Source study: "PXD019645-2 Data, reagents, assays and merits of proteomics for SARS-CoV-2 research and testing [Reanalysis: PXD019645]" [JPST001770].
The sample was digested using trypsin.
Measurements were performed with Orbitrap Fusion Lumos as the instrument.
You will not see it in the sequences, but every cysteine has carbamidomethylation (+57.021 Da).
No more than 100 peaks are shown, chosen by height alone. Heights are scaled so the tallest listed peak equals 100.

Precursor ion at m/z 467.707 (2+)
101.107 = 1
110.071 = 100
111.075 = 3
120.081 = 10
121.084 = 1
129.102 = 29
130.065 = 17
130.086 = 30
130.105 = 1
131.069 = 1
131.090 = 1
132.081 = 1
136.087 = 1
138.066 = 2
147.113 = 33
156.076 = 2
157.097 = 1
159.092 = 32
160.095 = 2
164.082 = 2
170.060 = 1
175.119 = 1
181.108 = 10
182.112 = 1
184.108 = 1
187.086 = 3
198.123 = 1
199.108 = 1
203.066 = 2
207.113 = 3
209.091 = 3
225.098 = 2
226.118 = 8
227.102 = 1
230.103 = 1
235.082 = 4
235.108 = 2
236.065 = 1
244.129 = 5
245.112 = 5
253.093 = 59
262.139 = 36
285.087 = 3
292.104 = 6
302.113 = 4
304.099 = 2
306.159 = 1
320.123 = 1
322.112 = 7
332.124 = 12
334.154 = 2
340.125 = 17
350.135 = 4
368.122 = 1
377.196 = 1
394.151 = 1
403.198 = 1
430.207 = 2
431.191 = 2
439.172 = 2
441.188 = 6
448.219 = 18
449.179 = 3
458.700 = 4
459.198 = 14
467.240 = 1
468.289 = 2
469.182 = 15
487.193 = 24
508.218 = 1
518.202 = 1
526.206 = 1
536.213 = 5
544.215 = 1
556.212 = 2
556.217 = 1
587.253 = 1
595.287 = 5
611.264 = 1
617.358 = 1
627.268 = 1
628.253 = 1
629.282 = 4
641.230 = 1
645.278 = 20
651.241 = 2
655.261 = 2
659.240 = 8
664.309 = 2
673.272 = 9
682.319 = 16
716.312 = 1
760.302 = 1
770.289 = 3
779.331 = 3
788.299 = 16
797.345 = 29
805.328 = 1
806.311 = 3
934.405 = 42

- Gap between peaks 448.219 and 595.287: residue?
  The gap is 147.068, which matches phenylalanine (F), residue mass 147.068.

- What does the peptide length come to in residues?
  Residue count: 7.

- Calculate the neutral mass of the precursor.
  Subtract 1.00728 from the m/z and multiply the result by 2: 933.399 Da.

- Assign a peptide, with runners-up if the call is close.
  HDSFWDK
Estimated confidence: high

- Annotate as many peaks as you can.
  immonium K = 101.107; immonium H = 110.071; immonium H isotope = 111.075; immonium F = 120.081; immonium F isotope = 121.084; y1-H2O = 129.102; y1-NH3 = 130.086; y1-H2O isotope = 130.105; y1-NH3 isotope = 131.090; y1 = 147.113; immonium W = 159.092; immonium W isotope = 160.095; internal DS = 203.066; internal SF-CO = 207.113; a2 = 225.098; b2-H2O = 235.082; internal SF = 235.108; y2-H2O = 244.129; y2-NH3 = 245.112; b2 = 253.093; y2 = 262.139; internal WD = 302.113; internal FW-CO = 306.159; b3-H2O = 322.112; internal DSF-H2O = 332.124; internal FW = 334.154; b3 = 340.125; internal DSF = 350.135; y3-H2O = 430.207; y3-NH3 = 431.191; y3 = 448.219; internal FWD = 449.179; precursor-H2O++ = 458.700; a4 = 459.198; b4 = 487.193; internal DSFW = 536.213; y4 = 595.287; a5 = 645.278; b5-H2O = 655.261; y5-H2O = 664.309; b5 = 673.272; y5 = 682.319; a6 = 760.302; b6-H2O = 770.289; y6-H2O = 779.331; b6 = 788.299; y6 = 797.345; precursor = 934.405